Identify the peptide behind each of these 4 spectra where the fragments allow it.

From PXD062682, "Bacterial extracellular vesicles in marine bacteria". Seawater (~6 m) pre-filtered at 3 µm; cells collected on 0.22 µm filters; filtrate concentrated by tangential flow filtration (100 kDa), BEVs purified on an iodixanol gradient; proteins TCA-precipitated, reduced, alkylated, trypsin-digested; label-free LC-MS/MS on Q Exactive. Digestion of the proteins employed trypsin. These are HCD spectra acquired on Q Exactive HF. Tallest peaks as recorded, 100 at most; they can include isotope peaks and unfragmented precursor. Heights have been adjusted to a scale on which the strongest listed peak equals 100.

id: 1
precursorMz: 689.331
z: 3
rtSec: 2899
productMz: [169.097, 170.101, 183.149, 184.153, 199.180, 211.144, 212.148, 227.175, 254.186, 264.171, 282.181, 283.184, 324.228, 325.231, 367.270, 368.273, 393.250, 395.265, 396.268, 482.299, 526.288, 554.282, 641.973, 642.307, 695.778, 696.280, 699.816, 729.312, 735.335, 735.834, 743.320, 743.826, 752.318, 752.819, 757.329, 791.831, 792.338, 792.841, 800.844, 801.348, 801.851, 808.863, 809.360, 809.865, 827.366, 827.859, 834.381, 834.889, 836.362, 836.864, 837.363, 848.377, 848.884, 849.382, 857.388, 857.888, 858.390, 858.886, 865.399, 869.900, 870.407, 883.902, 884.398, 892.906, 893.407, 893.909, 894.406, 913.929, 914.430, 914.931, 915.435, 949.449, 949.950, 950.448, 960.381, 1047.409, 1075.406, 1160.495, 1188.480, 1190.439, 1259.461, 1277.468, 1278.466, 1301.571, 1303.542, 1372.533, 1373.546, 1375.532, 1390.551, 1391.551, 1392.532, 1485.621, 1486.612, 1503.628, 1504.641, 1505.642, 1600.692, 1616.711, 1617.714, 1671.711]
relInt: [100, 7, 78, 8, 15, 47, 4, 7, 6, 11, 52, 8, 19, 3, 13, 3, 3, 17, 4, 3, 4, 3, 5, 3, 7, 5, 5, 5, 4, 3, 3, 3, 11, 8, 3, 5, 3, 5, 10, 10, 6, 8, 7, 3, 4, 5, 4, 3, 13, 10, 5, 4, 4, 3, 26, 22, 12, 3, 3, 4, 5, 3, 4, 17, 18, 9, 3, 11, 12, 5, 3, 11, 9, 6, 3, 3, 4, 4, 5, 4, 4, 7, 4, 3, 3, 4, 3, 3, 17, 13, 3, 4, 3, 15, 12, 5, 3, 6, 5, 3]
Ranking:
1. (pyro)-QKPLISNSHTDHLM(ox)GC(cam)TK	70%
Measured neutral mass: 2064.971 Da
Peak labels:
- 169.097: b3++
- 282.181: b5++
- 324.228: PLI internal
- 325.231: PLI internal M+1
- 743.320: y13-H2O++
- 743.826: y13-H2O++ M+1
- 752.318: y13++
- 752.819: y13++ M+1
- 808.863: y14++
- 809.360: y14++ M+1
- 809.865: y14++ M+2
- 865.399: y15++
- 913.929: y16++
- 914.430: y16++ M+1
- 914.931: y16++ M+2
- 915.435: y16++ M+3
- 1485.621: y13-H2O+
- 1486.612: y13-H2O+ M+1
- 1503.628: y13+
- 1504.641: y13+ M+1
- 1505.642: y13+ M+2
- 1616.711: y14+
- 1617.714: y14+ M+1

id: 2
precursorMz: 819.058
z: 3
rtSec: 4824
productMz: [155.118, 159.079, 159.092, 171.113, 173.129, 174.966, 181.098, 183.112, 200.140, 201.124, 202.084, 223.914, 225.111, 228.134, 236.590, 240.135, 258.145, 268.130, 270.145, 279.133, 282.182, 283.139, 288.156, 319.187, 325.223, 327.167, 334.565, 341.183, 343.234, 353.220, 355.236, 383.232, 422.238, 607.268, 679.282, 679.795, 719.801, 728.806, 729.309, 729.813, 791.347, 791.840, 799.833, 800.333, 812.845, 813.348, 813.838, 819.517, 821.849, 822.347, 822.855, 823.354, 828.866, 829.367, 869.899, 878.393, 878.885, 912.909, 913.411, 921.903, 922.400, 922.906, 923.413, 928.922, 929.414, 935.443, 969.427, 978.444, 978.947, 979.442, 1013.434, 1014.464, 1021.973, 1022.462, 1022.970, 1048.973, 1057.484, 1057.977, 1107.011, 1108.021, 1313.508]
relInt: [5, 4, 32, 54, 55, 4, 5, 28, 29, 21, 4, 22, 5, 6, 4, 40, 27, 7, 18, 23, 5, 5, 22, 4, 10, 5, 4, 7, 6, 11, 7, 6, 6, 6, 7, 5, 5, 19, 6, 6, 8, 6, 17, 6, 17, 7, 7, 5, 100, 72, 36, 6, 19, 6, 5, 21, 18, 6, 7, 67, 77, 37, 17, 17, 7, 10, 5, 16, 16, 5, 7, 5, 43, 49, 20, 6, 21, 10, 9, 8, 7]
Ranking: no confident match
Measured neutral mass: 2454.152 Da

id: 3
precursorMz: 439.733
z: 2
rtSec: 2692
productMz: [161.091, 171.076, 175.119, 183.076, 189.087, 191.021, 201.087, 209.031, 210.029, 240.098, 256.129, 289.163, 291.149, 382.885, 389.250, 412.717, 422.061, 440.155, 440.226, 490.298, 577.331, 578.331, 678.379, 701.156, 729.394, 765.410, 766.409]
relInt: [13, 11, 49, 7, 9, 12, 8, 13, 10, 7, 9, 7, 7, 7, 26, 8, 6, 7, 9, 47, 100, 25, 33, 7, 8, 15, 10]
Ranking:
1. (ac)-ASTSTTIR	95%
PTMs: acetylation on the N-terminus | Matched intensity: 75% | Measured neutral mass: 877.451 Da
Peak labels:
- 161.091: ST-CO internal
- 171.076: ST-H2O internal
- 175.119: y1+
- 183.076: b2-H2O+
- 189.087: ST internal
- 201.087: b2+
- 389.250: y3+
- 490.298: y4+
- 577.331: y5+
- 578.331: y5+ M+1
- 678.379: y6+
- 765.410: y7+
- 766.409: y7+ M+1

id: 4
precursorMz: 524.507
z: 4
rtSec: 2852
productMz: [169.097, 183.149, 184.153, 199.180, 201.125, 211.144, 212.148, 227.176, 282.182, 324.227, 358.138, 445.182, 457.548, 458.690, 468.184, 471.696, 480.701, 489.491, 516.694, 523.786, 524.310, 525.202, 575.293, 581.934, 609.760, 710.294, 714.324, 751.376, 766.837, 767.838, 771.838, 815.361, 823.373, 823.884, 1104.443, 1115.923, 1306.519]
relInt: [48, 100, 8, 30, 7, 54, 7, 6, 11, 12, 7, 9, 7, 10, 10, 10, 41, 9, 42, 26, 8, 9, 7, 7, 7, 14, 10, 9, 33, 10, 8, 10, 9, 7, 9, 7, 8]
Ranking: not identified
Measured neutral mass: 2093.999 Da